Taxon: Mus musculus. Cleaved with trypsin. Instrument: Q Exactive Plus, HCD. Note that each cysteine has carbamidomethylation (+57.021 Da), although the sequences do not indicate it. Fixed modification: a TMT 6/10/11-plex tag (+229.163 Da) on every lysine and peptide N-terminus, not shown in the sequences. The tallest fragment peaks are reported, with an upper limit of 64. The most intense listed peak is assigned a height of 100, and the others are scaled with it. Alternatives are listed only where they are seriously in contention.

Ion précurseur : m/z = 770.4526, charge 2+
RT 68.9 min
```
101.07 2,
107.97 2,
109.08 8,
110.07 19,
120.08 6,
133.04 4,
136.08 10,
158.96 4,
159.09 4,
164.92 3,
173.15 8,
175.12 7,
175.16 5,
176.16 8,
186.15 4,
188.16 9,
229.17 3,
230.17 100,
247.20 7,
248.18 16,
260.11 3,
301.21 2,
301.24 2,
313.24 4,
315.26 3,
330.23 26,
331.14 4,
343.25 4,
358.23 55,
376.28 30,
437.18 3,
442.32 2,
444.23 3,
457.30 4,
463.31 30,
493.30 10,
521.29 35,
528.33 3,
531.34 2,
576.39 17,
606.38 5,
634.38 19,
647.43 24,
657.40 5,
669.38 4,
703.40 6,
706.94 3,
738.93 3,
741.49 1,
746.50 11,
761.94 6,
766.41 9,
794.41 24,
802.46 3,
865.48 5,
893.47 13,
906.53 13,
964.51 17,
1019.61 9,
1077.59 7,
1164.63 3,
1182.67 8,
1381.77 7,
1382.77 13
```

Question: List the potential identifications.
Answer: QYLCVALSK
Confidence: 99%

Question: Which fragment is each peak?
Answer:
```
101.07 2 imm(Q),
107.97 2 ?,
109.08 8 ?,
110.07 19 ?,
120.08 6 ?,
133.04 4 imm(C(cam)),
136.08 10 imm(Y),
158.96 4 ?,
159.09 4 ?,
164.92 3 ?,
173.15 8 ?,
175.12 7 ?,
175.16 5 ?,
176.16 8 ?,
186.15 4 ?,
188.16 9 ?,
229.17 3 ?,
230.17 100 whole tag,
247.20 7 ?,
248.18 16 ?,
260.11 3 internal CV,
301.21 2 ?,
301.24 2 ?,
313.24 4 ?,
315.26 3 ?,
330.23 26 a1,
331.14 4 internal CVA,
343.25 4 ?,
358.23 55 b1,
376.28 30 y1,
437.18 3 internal YLC,
442.32 2 ?,
444.23 3 internal LCVA,
457.30 4 ?,
463.31 30 y2,
493.30 10 a2,
521.29 35 b2,
528.33 3 ?,
531.34 2 ?,
576.39 17 y3,
606.38 5 a3,
634.38 19 b3,
647.43 24 y4,
657.40 5 ?,
669.38 4 ?,
703.40 6 ?,
706.94 3 ?,
738.93 3 ?,
741.49 1 ?,
746.50 11 y5,
761.94 6 parent-NH3^2+,
766.41 9 a4,
794.41 24 b4,
802.46 3 ?,
865.48 5 a5,
893.47 13 b5,
906.53 13 y6,
964.51 17 b6,
1019.61 9 y7,
1077.59 7 b7,
1164.63 3 b8,
1182.67 8 y8,
1381.77 7 ?,
1382.77 13 ?
```

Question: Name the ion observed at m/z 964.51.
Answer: m/z 964.51 corresponds to b6, i.e. the first 6 residues (QYLCVA), charge 1+.

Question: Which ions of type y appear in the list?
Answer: y1, y2, y3, y4, y5, y6, y7 and y8.